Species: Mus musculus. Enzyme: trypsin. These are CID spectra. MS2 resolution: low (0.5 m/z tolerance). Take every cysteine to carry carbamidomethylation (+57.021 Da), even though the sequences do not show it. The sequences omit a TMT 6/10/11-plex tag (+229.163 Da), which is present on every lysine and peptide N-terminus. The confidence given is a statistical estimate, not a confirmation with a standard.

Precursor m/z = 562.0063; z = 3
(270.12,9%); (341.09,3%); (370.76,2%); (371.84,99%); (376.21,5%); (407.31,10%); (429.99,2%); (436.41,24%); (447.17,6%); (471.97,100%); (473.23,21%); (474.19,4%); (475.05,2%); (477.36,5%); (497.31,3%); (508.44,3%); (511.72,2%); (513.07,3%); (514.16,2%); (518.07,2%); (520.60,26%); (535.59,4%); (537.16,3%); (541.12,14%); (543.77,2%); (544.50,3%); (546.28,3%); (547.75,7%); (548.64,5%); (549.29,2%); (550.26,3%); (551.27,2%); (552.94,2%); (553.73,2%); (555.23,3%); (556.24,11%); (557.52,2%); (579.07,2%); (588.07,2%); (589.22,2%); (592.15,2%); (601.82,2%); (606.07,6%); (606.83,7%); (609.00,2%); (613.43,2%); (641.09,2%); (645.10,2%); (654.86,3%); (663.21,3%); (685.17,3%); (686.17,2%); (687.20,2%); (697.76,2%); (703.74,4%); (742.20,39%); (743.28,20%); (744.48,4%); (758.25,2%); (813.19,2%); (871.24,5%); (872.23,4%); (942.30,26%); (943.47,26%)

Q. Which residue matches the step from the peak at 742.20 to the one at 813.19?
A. That is a gap of 70.99, so it matches alanine (A) (residue mass 71.04).

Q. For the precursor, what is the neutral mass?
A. By the relation M = (m/z − 1.00728) × 3, M is 1682.997 Da.

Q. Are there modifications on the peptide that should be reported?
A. Modifications to report: none.

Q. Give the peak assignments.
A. y1 (376.21); y2 (473.23); y3 (588.07); y4 (645.10); y5 (742.20); y5 2+ (371.84); y6 (813.19); y6 2+ (407.31); y9 2+ (535.59); b3 (513.07); b6 (758.25); b7 (871.24); b7 2+ (436.41); b8 (942.30); b8 2+ (471.97); b9 2+ (520.60); prec-H2O 3+ (556.24); y2 isotope (474.19); y5 isotope (743.28); b7 isotope (872.23)

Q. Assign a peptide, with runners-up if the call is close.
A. {"ALVTSGLAPGDPK": "very high, 99%"}